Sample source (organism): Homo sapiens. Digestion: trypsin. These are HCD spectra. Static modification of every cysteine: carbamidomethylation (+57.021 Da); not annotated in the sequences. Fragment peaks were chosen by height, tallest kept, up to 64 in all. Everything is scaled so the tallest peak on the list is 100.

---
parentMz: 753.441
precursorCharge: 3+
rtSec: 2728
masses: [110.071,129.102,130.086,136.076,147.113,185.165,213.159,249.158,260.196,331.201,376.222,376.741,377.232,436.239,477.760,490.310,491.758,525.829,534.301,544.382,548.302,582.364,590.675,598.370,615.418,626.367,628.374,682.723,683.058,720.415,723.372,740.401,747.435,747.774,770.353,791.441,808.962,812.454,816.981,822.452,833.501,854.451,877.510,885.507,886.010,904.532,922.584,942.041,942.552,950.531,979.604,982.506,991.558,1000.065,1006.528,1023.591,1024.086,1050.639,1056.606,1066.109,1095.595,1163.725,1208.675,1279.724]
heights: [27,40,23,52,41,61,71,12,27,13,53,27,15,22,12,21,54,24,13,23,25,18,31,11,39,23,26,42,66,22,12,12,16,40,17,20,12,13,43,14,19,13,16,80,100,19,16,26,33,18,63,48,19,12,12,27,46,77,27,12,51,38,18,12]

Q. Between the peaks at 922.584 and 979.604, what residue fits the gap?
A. Between the peaks lies a gap of 57.020, matching glycine (G), for which the residue mass is 57.021.

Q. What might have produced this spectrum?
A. {"VLYLHNNQLLAGGLHAGKVIK": "firm"}

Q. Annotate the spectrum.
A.
| m/z | ion |
|---|---|
| 110.071 | Imm-H |
| 129.102 | y(1)-H2O |
| 130.086 | y(1)-NH3 |
| 136.076 | Imm-Y |
| 147.113 | y(1) |
| 185.165 | a(2) |
| 213.159 | b(2) |
| 260.196 | y(2) |
| 376.222 | b(3) |
| 376.741 | y(7)^2+ |
| 490.310 | y(10)^2+ |
| 491.758 | b(8)^2+ |
| 525.829 | y(11)^2+ |
| 544.382 | y(5) |
| 548.302 | b(9)^2+ |
| 582.364 | y(12)^2+ |
| 598.370 | a(5) |
| 615.418 | y(6) |
| 626.367 | b(5) |
| 628.374 | y(18)^3+ |
| 682.723 | y(19)^3+ |
| 683.058 | y(19)^3+ M+1 |
| 720.415 | y(20)^3+ |
| 740.401 | b(6) |
| 747.435 | precursor-H2O^3+ |
| 747.774 | precursor-NH3^3+ |
| 816.981 | y(16)^2+ |
| 822.452 | b(15)^2+ |
| 854.451 | b(7) |
| 885.507 | y(17)^2+ |
| 886.010 | y(17)^2+ M+1 |
| 922.584 | y(9) |
| 950.531 | b(18)^2+ |
| 979.604 | y(10) |
| 982.506 | b(8) |
| 991.558 | b(19)-NH3^2+ |
| 1000.065 | b(19)^2+ |
| 1023.591 | y(19)^2+ |
| 1024.086 | y(19)^2+ M+1 |
| 1050.639 | y(11) |
| 1056.606 | b(20)^2+ |
| 1095.595 | b(9) |
| 1163.725 | y(12) |
| 1208.675 | b(10) |
| 1279.724 | b(11) |